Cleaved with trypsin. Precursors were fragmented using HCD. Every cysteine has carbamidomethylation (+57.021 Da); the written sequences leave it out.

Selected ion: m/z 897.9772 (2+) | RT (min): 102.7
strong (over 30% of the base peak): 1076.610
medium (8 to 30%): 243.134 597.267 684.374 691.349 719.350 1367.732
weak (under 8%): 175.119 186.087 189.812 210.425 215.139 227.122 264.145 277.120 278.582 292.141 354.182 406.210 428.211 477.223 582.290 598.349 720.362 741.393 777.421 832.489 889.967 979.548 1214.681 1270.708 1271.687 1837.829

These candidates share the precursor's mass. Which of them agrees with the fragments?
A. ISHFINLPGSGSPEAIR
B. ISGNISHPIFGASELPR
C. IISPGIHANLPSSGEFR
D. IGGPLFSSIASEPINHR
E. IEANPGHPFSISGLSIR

E

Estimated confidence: 99%
Peak annotations: y1 at 175.119; y8 at 832.489; y9 at 979.548; y10 at 1076.610; y12 at 1270.708; y13 at 1367.732; y13²⁺ at 684.374; y14²⁺ at 741.393; b2 at 243.134; b4 at 428.211; b6 at 582.290; b7 at 719.350; a2 at 215.139; a7 at 691.349; internal AN at 186.087; internal PGH at 292.141